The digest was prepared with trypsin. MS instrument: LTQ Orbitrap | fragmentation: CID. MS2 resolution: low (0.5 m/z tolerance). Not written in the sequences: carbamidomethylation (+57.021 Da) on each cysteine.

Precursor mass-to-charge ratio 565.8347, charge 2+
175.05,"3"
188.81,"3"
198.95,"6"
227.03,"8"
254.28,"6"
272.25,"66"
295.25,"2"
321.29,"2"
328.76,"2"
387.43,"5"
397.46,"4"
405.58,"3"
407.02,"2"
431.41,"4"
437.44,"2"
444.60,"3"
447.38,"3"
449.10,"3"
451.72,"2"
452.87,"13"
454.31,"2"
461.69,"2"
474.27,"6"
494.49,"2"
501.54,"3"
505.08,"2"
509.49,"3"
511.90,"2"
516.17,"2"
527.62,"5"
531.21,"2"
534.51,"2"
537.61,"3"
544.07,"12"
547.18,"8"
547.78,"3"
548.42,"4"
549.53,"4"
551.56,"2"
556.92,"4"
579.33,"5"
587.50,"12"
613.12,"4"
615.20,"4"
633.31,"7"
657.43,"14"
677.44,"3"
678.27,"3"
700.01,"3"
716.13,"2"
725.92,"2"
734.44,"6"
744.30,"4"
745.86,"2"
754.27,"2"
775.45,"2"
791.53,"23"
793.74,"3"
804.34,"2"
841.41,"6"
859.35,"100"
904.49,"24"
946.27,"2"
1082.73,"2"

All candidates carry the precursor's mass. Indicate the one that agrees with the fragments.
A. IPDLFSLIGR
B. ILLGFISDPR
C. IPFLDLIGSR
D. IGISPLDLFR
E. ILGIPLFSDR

Best fit: B
Per candidate, the matched b and y ions number 2 for A, 16 for B, 3 for C, 2 for D and 10 for E.

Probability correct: 99%
Matched peaks: 859.35 [b8]; 272.25 [y2]; 904.49 [y8]; 791.53 [y7]; 657.43 [b6]; 452.87 [y8^2+]; 587.50 [y5]; 227.03 [b2]; 474.27 [y4]; 734.44 [y6]; 254.28 [y2-18]; 397.46 [b4]; 175.05 [y1]